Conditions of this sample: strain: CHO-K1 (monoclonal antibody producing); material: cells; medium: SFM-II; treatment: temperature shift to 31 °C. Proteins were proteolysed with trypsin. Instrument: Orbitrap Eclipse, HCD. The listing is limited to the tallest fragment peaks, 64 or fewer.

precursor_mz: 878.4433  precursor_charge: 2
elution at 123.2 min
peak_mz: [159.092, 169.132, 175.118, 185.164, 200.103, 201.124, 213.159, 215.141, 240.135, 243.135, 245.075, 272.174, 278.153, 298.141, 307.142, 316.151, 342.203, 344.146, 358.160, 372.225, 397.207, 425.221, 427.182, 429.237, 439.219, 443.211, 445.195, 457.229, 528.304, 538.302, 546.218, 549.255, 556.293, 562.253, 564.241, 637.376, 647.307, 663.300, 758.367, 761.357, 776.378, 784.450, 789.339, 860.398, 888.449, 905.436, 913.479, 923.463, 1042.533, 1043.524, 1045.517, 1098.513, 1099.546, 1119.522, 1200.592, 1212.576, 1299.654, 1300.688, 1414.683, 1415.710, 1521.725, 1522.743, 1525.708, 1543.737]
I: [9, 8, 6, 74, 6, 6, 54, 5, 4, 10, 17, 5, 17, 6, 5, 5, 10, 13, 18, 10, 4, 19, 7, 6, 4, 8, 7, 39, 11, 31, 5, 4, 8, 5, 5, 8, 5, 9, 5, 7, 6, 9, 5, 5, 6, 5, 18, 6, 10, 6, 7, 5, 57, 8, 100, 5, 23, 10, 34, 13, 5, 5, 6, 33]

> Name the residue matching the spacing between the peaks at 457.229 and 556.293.
The interval measures 99.064 and matches valine (V), residue mass 99.068.

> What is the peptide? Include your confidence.
VLEDVTGEEFVLFMK, 99%

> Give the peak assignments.
| m/z | ion |
|---|---|
| 185.164 | a2 |
| 201.124 | int(VT) |
| 213.159 | b2 |
| 215.141 | int(LE-CO) |
| 243.135 | int(LE) |
| 245.075 | int(ED) |
| 278.153 | y2 |
| 298.141 | int(DVT-H2O) |
| 316.151 | int(DVT) |
| 342.203 | b3 |
| 344.146 | int(EDV) |
| 358.160 | int(LED) |
| 425.221 | y3 |
| 429.237 | a4 |
| 439.219 | b4-H2O |
| 445.195 | int(EDVT) |
| 457.229 | b4 |
| 528.304 | a5 |
| 538.302 | y4 |
| 556.293 | b5 |
| 637.376 | y5 |
| 784.450 | y6 |
| 913.479 | y7 |
| 1042.533 | y8 |
| 1099.546 | y9 |
| 1119.522 | b10 |
| 1200.592 | y10 |
| 1299.654 | y11 |
| 1414.683 | y12 |
| 1525.708 | y13-H2O |
| 1543.737 | y13 |

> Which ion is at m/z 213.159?
The signal at m/z 213.159 corresponds to b2, namely the first 2 residues (VL), charge 1+.

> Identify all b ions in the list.
b2, b3, b4, b5 and b10.